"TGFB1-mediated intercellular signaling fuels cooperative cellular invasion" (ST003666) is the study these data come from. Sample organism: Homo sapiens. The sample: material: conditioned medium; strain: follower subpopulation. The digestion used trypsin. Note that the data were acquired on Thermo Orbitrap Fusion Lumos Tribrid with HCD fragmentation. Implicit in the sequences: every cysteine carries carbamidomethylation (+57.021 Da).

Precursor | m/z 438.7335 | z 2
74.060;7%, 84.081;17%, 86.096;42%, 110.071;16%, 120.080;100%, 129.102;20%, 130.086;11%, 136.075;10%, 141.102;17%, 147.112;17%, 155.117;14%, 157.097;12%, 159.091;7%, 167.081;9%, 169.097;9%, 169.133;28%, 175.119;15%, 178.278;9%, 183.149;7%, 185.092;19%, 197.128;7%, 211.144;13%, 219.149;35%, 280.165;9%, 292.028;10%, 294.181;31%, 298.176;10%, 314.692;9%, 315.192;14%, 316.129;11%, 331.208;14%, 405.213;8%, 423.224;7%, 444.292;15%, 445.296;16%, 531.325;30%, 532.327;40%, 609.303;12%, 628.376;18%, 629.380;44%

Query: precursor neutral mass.
The neutral mass is 875.452 Da, from (m/z − 1.00728) × 2.

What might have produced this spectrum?
APVWEFK
Match probability: 99%
Alternatives: nothing close

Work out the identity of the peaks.
* 147.11 = y(1)
* 294.18 = y(2)
* 423.22 = y(3)
* 609.30 = y(4)
* 169.10 = b(2)
* 129.10 = y(1)-H2O
* 130.09 = y(1)-NH3
* 405.21 = y(3)-H2O
* 141.10 = a(2)
* 84.08 = K-NH3 immonium
* 120.08 = F immonium
* 159.09 = W immonium

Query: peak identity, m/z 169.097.
m/z 169.097: b(2), the first 2 residues (AP), charge 1+.